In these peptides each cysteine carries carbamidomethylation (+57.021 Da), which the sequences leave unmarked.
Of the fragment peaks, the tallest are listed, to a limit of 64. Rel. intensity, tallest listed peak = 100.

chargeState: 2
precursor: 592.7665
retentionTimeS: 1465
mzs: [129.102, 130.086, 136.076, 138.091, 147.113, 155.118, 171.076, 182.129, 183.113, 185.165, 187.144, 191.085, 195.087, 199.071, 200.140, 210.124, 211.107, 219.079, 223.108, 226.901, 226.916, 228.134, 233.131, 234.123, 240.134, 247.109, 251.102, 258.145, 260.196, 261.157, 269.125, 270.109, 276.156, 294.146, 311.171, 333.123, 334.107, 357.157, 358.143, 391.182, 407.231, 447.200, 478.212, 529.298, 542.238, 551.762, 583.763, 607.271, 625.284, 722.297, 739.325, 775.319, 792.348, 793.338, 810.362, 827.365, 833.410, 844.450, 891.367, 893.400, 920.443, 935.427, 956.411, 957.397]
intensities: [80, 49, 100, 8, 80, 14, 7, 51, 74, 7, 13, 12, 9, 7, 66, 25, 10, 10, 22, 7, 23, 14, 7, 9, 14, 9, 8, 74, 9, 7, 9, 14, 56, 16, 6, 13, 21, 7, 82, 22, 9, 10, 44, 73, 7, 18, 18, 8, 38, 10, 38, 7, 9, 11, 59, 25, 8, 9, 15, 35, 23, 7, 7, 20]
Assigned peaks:
- 129.10: y1-H2O
- 130.09: y1-NH3
- 147.11: y1
- 191.09: internal M(+15.99)A-CO
- 200.14: a2
- 210.12: b2-H2O
- 211.11: b2-NH3
- 219.08: internal M(+15.99)A
- 228.13: b2
- 247.11: internal VM(+15.99)
- 258.15: y2-H2O
- 276.16: y2
- 311.17: b3-CH4SO
- 333.12: internal M(+15.99)AN
- 357.16: b3-H2O
- 358.14: b3-NH3
- 391.18: y3
- 478.21: y4
- 542.24: b5-H2O
- 583.76: p-H2O++
- 607.27: y5-H2O
- 625.28: y5
- 722.30: y6-NH3
- 739.33: y6
- 792.35: y7-H2O
- 793.34: y7-NH3
- 810.36: y7
- 891.37: b8-H2O
- 893.40: y8-CH4SO
- 957.40: y8
Candidate peptides: {"QVM(+15.99)ANFSDEK": 0.99}
Mods: oxidation on M3
Chemical formula: C49H77N13O19S
Precursor error: +0.4 ppm
Cleavages seen: 8 of 9
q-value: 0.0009
Neutral mass: 1183.518 Da

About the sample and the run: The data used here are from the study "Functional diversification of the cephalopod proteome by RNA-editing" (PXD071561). The sample was sourced from Doryteuthis pealeii. Digested with trypsin. Run on Orbitrap Exploris 480, fragmented with HCD.